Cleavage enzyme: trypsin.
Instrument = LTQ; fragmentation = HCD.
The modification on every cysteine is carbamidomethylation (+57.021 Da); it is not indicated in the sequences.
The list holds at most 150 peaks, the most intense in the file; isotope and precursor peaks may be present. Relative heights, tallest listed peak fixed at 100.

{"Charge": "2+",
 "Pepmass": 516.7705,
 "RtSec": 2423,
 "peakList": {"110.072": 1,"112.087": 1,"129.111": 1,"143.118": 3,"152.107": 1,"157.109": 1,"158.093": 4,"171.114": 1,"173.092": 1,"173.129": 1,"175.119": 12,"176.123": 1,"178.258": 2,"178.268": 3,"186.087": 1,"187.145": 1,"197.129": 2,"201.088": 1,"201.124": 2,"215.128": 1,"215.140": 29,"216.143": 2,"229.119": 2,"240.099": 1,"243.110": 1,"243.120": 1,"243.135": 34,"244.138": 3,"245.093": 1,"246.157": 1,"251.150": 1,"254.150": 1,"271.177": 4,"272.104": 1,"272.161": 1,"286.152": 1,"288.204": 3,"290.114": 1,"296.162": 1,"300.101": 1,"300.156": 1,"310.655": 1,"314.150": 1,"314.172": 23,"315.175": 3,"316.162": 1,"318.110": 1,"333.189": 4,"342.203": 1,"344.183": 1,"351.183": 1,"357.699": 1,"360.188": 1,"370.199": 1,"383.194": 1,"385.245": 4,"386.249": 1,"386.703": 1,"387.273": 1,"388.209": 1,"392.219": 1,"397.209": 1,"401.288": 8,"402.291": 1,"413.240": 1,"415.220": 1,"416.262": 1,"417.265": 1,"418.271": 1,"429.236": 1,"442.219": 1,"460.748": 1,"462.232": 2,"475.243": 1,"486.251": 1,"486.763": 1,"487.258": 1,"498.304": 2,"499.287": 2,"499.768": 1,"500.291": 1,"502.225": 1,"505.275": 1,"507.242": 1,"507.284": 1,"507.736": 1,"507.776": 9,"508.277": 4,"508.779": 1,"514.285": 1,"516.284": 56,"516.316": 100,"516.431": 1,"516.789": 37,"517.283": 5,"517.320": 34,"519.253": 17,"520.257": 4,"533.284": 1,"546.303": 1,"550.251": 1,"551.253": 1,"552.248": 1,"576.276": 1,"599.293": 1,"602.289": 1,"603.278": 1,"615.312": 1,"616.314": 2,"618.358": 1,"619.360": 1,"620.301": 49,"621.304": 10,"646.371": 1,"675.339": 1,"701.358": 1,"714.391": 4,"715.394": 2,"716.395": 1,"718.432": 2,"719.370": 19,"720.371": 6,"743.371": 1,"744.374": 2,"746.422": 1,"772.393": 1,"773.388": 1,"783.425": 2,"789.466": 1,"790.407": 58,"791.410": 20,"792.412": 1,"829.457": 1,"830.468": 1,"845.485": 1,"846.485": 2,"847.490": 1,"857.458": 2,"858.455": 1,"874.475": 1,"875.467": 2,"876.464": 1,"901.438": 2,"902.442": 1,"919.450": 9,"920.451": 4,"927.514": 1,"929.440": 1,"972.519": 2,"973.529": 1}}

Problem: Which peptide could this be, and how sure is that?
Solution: LEAVTGESAR
Probability correct: 0.99

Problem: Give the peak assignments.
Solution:
175.12,y1
246.16,y2
333.19,y3
462.23,y4
519.25,y5
620.30,y6
310.66,y6²⁺
719.37,y7
360.19,y7²⁺
790.41,y8
919.45,y9
243.14,b2
314.17,b3
413.24,b4
514.29,b5
157.11,y1-H2O
158.09,y1-NH3
316.16,y3-NH3
502.23,y5-NH3
602.29,y6-H2O
603.28,y6-NH3
701.36,y7-H2O
351.18,y7-H2O²⁺
772.39,y8-H2O
386.70,y8-H2O²⁺
901.44,y9-H2O
296.16,b3-H2O
215.14,a2
385.25,a4
143.12,int. AV-CO
171.11,int. AV
173.09,int. EA-CO
173.13,int. VT-CO
201.09,int. EA
201.12,int. VT
254.15,int. AVT-H2O
272.16,int. AVT
300.16,int. EAV
112.09,imm R-NH3
176.12,y1+i
216.14,a2+i
244.14,b2+i
315.18,b3+i
386.25,a4+i
520.26,y5+i
621.30,y6+i
720.37,y7+i
791.41,y8+i
792.41,y8+2i
902.44,y9-H2O+i
920.45,y9+i

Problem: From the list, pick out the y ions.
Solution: y1, y2, y3, y4, y5, y6, y7, y8 and y9.

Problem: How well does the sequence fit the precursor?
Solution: The theoretical m/z is 516.7696, which gives an error of +1.7 ppm.